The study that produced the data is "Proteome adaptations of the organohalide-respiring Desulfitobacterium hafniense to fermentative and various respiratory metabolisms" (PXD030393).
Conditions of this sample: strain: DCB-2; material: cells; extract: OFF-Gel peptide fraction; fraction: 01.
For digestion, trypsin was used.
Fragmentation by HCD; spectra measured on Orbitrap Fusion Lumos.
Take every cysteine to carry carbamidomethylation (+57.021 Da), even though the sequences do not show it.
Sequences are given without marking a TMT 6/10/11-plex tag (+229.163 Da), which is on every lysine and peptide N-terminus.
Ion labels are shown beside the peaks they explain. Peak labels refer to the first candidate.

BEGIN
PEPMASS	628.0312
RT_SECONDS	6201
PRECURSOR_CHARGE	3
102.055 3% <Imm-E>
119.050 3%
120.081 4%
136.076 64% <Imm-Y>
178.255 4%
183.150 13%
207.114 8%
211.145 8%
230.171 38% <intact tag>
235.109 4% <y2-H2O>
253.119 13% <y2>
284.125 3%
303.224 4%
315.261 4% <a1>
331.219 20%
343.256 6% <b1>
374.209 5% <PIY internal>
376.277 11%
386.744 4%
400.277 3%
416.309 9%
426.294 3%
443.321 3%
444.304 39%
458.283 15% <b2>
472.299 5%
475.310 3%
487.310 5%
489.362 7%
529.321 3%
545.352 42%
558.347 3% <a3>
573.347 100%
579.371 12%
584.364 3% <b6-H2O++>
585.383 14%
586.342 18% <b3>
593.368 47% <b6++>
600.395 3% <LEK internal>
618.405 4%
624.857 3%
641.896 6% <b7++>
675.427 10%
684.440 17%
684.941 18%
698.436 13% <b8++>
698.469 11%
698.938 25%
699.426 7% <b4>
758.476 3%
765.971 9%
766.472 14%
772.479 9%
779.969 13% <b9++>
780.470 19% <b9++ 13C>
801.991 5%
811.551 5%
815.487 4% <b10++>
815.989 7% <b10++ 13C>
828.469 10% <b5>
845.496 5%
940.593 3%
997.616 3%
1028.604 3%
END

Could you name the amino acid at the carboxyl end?
Alanine, symbol A.

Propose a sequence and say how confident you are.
{"IDQLEKPIYAYA": "almost certain"}

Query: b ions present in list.
b1, b2, b3, b4, b5, b6, b7, b8, b9 and b10.

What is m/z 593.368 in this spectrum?
m/z 593.368 is due to b6++, that is, the first 6 residues (IDQLEK), charge 2+.

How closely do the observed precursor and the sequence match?
The calculated m/z comes out at 628.0291, for an error of +3.4 ppm.

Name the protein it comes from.
Putative cell wall binding repeat 2-containing protein (Dhaf_4483, B8FWI6), residues 889 to 900.